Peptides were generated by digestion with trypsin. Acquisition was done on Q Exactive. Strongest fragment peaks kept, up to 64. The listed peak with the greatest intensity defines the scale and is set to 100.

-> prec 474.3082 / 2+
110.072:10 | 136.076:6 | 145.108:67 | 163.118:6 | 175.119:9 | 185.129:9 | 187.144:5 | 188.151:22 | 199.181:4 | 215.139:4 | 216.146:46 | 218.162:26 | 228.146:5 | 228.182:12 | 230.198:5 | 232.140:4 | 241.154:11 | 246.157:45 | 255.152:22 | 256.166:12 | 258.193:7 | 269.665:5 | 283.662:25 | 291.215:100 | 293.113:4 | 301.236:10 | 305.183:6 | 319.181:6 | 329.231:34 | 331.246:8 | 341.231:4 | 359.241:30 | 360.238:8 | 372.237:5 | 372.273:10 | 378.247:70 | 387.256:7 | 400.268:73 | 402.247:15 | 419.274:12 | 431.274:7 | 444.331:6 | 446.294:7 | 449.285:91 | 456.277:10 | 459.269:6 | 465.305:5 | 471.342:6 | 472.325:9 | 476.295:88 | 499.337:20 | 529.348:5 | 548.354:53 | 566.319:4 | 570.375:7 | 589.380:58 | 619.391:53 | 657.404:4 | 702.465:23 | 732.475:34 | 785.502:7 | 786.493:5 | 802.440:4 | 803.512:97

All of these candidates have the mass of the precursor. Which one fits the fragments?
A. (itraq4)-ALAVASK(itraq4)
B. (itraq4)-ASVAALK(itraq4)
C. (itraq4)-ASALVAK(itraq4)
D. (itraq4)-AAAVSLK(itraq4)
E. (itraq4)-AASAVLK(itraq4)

It's A: (itraq4)-ALAVASK(itraq4). b and y ions with a match: 12 for A, 5 for B, 4 for C, 4 for D and 4 for E.

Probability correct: 0.99
Labelled peaks: 291.215 y1 | 378.247 y2 | 449.285 y3 | 548.354 y4 | 619.391 y5 | 732.475 y6 | 216.146 b1 | 329.231 b2 | 400.268 b3 | 499.337 b4 | 570.375 b5 | 657.404 b6 | 360.238 y2-H2O | 431.274 y3-H2O | 188.151 a1 | 301.236 a2 | 372.273 a3 | 471.342 a4 | 465.305 precursor-H2O^2 | 185.129 internal-LA | 145.108 cleaved tag